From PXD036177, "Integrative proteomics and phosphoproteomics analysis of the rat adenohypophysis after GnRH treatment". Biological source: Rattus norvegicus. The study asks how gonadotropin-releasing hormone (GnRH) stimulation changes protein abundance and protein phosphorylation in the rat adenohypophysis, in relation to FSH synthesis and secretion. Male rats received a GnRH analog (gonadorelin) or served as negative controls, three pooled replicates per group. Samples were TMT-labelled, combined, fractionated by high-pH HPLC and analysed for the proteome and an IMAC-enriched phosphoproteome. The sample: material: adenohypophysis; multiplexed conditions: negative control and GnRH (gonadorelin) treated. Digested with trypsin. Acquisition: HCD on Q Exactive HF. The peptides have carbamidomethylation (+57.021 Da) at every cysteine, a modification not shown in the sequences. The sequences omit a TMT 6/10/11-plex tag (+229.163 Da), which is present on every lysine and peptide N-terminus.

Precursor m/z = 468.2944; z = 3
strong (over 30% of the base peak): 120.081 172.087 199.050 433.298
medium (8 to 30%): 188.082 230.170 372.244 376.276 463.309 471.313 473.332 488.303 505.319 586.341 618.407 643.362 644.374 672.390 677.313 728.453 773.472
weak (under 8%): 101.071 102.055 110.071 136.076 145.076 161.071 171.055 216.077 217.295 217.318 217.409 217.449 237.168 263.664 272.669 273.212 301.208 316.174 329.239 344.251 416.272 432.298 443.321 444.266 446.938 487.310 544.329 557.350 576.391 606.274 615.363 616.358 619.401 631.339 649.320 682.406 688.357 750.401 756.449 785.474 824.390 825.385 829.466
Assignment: VSQQILEK
ID confidence: very likely
Alternative assignments: nothing close
Mods: only the fixed ones | Formula: C57[13C]8H113N13[15N]2O18 | Theoretical neutral mass: 1401.8597 Da | Share of listed intensity explained: 16% | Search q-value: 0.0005 | Precursor neutral mass: 1401.861 Da
Labelled peaks:
ion	m/z
y1	376.276
y2	505.319
y3	618.407
b1	329.239
b2	416.272
b3	544.329
b4	672.390
b5	785.474
y2-H2O	487.310
imm. Q	101.071
imm. E	102.055
intact tag	230.170